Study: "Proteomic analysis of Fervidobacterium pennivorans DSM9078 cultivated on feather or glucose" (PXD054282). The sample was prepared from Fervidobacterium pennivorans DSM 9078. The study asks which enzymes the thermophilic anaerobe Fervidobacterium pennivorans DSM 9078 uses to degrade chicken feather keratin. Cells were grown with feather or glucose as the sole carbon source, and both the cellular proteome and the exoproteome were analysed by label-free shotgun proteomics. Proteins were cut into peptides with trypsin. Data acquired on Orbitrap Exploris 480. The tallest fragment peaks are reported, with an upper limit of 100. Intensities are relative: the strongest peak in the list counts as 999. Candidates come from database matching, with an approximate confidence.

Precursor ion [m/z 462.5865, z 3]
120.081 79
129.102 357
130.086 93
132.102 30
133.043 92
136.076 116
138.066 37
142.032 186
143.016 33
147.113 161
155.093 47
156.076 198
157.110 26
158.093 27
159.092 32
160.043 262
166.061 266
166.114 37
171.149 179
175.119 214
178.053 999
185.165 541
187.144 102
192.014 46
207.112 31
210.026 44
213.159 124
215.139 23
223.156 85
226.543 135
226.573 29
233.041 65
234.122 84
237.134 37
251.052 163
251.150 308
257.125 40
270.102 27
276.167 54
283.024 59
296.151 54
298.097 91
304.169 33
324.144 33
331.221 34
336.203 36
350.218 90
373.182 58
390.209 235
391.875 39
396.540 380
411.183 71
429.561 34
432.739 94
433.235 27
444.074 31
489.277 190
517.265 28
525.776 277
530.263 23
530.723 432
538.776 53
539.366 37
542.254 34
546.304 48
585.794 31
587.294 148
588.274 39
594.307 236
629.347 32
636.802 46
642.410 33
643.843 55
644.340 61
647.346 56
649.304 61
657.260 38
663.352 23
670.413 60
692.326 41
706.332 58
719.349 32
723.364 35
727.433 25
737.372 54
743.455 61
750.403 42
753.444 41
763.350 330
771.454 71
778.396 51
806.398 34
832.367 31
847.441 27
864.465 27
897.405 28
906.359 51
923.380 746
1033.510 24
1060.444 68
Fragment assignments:
| m/z | ion |
|---|---|
| 175.119 | y1 +R |
| 331.221 | y2 +R |
| 166.114 | y2²⁺ |
| 304.169 | y4²⁺ +FE |
| 864.465 | y6 +KE |
| 432.739 | y6²⁺ |
| 525.776 | y7²⁺ +W |
| 594.307 | y8²⁺ +H |
| 396.540 | y8³⁺ |
| 643.843 | y9²⁺ +V |
| 429.561 | y9³⁺ |
| 336.203 | b3 +VVH |
| 390.209 | b6²⁺ +WKE |
| 157.110 | y1-H2O |
| 158.093 | y1-NH3 |
| 719.349 | y5-NH3 |
| 847.441 | y6-NH3 |
| 517.265 | y7-NH3²⁺ |
| 585.794 | y8-NH3²⁺ |
| 171.149 | a2 |
| 120.081 | imm F |
| 159.092 | imm W |
| 644.340 | y9²⁺ M+1 |
ID: VVHWKEFERR
Estimated confidence: confident
Modifications: none | Elemental formula: C64H96N20O15 | Monoisotopic mass: 1384.7364 Da | Precursor mass error: +0.9 ppm | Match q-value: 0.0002 | From protein: Diguanylate cyclase (GGDEF) domain-containing protein (Ferpe_1152, H9UCK9) | Location: 305-314 | Species: Fervidobacterium pennivorans | Observed mass: 1384.738 Da | Order taken from the database: K5-E6, F7-E8
Looks chimeric with: LVIHC(+57.02)GGC(+57.02)VNTR, 3+, precursor 462.56. Ions: b2 213.159, y2 276.167, y4 489.277, y5 649.304, y6 706.332, b7 737.372, y7 763.350, b8 897.405, y8 923.380, y9 1060.444